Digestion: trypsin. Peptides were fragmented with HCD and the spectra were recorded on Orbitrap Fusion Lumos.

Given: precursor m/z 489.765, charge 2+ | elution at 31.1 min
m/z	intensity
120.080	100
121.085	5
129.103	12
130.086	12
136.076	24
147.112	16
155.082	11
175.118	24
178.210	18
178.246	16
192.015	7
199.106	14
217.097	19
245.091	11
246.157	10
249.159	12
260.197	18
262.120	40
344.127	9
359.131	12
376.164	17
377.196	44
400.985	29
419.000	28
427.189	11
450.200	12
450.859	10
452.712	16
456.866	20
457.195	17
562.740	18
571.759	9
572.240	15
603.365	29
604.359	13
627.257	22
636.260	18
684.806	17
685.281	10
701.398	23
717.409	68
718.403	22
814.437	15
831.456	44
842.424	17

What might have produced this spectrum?
1) FNNLIMAR (prob. 0.99)

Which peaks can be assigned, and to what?
120.080 imm(F), 717.409 y6, 377.196 y3, 831.456 y7, 262.120 b2, 603.365 y5, 175.118 y1, 376.164 b3, 814.437 y7-NH3, 359.131 b3-NH3, 245.091 b2-NH3, 246.157 y2, 121.085 imm(F) isotope

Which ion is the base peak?
Assignment for m/z 120.080: imm(F), i.e. the immonium ion of phenylalanine.